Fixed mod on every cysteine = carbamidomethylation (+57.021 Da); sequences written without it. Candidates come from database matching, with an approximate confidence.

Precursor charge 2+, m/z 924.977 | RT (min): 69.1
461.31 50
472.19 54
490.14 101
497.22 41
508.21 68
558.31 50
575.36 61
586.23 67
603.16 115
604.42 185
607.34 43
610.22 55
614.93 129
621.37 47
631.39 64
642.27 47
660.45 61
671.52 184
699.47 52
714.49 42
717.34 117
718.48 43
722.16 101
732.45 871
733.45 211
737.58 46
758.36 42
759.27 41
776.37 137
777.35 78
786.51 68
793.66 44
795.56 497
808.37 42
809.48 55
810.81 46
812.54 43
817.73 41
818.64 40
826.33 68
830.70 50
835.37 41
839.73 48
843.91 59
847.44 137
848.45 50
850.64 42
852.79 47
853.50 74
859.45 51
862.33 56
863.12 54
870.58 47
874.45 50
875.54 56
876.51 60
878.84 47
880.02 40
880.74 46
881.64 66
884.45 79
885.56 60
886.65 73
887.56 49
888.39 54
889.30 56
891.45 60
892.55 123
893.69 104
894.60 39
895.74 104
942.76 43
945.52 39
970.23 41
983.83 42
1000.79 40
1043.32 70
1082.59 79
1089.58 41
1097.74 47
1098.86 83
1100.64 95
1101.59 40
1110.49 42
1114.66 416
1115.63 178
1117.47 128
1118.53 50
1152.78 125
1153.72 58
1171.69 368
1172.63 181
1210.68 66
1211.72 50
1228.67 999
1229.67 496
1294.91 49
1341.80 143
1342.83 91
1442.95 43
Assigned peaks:
1228.67	y13
732.45	y7
795.56	y16++
1229.67	y13 isotope
1114.66	y11
1171.69	y12
733.45	y7 isotope
671.52	y14++
1172.63	y12 isotope
1115.63	y11 isotope
1341.80	y14
847.44	y8
614.93	y13++
1117.47	b12
717.34	b8-H2O
603.16	b6-H2O
722.16	y15++
490.14	b5-H2O
1342.83	y14 isotope
508.21	b5
1210.68	y13-H2O
631.39	y6
848.45	y8 isotope
1118.53	b12 isotope
461.31	y4
621.37	b6
718.48	b8-H2O isotope
1089.58	a12
945.52	b10
Sequences that fit: {"SGDFTIGGPIGDTGLTGRK": "99%"}
Modified residues: none | Backbone bonds with an ion: 11 of 18 | Protein's organism: Mesomycoplasma hyopneumoniae | Measured neutral mass: 1847.939 Da

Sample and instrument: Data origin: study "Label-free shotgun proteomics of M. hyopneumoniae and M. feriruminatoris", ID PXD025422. The study's record names Mesomycoplasma hyopneumoniae 232 and Mycoplasma feriruminatoris. Experimental condition: strain: 232; material: cells; medium: Hayflick medium without glucose with 0.5% sodium pyruvate; time: 48 h growth. The protease here was trypsin. Instrument: LTQ Orbitrap Velos, CID. Fragment tolerance: 0.5 m/z.